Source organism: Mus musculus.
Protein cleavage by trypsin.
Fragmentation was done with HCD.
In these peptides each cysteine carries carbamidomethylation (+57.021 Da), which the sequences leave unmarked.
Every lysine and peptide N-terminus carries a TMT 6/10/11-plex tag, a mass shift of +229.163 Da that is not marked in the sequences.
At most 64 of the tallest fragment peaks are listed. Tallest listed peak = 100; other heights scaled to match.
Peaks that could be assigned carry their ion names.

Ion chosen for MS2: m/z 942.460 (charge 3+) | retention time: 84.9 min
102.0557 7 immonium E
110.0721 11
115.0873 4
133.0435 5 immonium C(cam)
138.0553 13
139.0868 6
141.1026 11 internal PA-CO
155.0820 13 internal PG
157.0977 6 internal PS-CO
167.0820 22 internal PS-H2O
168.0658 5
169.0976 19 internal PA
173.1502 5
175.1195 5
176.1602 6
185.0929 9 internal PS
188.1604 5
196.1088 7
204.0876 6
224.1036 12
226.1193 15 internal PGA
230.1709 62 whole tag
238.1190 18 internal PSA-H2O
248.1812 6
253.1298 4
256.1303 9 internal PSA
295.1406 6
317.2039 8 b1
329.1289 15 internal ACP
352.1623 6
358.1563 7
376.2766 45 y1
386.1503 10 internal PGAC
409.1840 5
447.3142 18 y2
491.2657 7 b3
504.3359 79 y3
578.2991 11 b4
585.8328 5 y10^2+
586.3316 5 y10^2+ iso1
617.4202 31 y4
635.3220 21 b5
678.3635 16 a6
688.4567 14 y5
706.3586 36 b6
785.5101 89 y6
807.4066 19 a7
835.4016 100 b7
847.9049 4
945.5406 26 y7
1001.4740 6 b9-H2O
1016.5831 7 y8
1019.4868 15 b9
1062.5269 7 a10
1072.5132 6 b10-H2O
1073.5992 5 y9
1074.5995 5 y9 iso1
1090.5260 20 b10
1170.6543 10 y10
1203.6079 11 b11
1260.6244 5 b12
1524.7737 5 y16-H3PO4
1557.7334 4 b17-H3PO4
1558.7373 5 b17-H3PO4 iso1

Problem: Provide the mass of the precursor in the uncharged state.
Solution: 2824.358 Da. Working: subtract the proton mass 1.00728 from the m/z, then multiply by 3.

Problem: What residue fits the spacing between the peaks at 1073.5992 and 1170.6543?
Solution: Peak-to-peak difference 97.0551; matches proline (P), residue mass 97.0528.

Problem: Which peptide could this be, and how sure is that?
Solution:
#1 SSSSGAEPSALGGGGGS(+79.97)PGACPALGAK	confident